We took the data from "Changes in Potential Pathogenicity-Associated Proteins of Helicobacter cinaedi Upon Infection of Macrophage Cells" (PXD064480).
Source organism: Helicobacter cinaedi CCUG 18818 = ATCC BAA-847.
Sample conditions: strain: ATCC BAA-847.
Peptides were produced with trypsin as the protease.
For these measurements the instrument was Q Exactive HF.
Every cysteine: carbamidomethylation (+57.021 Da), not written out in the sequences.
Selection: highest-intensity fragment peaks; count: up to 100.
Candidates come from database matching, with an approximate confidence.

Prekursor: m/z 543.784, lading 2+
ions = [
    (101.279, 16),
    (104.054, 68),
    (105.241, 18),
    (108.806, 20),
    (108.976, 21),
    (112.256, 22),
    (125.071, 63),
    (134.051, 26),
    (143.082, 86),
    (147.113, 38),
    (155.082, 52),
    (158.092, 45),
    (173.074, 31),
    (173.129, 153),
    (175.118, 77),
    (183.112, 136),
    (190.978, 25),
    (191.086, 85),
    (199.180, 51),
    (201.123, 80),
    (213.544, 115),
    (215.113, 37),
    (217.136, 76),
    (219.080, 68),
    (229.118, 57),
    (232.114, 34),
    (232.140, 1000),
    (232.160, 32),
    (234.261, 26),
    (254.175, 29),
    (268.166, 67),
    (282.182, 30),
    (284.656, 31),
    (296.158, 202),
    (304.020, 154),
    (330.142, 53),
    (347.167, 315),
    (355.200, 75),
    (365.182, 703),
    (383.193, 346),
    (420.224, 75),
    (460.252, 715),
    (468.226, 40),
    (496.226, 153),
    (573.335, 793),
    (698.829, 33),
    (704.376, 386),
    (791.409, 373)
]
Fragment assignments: 175.12 y1 | 232.14 y2 | 347.17 y3 | 460.25 y4 | 573.34 y5 | 704.38 y6 | 791.41 y7 | 296.16 b3 | 383.19 b4 | 158.09 y1-17 | 215.11 y2-17 | 330.14 y3-17 | 365.18 b4-18 | 496.23 b5-18 | 155.08 a2 | 268.17 a3 | 355.20 a4 | 173.13 internal-LS-28 | 183.11 internal-LS-18 | 191.09 internal-SM-28 | 201.12 internal-LS | 219.08 internal-SM | 229.12 internal-ID | 104.05 imm(M)
Interpretation: (pyro)-QALSMIIDGR
Posterior probability: 0.99
PTMs: cyclisation to pyroglutamate on the N-terminus
Molecular formula: C46H79N13O15S
Explained intensity: 85%
Bonds covered: 7 of 9
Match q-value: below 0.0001
Order not fixed by the main ion series: Q1-L3